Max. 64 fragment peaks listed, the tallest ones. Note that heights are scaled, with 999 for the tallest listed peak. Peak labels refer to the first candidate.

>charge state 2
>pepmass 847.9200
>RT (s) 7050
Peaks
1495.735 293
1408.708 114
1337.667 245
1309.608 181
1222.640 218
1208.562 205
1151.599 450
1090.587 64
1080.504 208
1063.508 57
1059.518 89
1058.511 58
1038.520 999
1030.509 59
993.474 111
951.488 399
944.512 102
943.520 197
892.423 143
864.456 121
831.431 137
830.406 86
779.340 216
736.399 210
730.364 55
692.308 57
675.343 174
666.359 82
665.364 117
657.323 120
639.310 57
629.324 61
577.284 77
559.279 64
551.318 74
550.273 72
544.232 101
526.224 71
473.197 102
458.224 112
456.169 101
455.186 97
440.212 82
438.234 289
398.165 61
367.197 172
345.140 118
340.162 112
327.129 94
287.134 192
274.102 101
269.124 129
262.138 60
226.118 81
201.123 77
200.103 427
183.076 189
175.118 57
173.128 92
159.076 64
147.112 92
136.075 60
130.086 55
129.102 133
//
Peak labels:
147.112	y1+
367.197	y3+
438.234	y4+
551.318	y5+
665.364	y6+
736.399	y7+
864.456	y8+
951.488	y9+
1038.520	y10+
1151.599	y11+
1222.640	y12+
1337.667	y13+
1408.708	y14+
1495.735	y15+
200.103	b2+
287.134	b3+
473.197	b5+
544.232	b6+
657.323	b7+
129.102	y1-H2O+
130.086	y1-NH3+
183.076	b2-NH3+
269.124	b3-H2O+
340.162	b4-H2O+
455.186	b5-H2O+
456.169	b5-NH3+
526.224	b6-H2O+
639.310	b7-H2O+
629.324	a7+
159.076	SA internal
173.128	LS-CO internal
201.123	LS internal
274.102	SAD internal
345.140	SADA internal
136.075	Imm-Y
Top candidate: AQSADALSSQANIAGYK [firm, 99%]
Formula: C71H115N21O27
Monoisotopic mass: 1693.8271 Da
Error: -1.0 ppm
Intensity explained: 67%
Cleavages seen: 14 of 16
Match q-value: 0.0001
Precursor neutral mass: 1693.825 Da
Order not fixed by the main ion series: A1-Q2, G15-Y16
Likely interfering peptide: DKGSGKEQSISITGASTLSDSEVDK [z=3] - y2+ 262.138, y5+ 577.284, y6+ 692.308, y7+ 779.340, y8+ 892.423, y9+ 993.474, b10+ 1030.509, y10+ 1080.504, y12+ 1208.562, y13+ 1309.608

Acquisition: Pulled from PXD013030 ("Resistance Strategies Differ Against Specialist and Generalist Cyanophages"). Sample details: organism: Synechococcus; treatment: cyanophage infection. Proteins were subjected to digestion with trypsin. The fragmentation method was HCD, and the measurements were made on Q Exactive.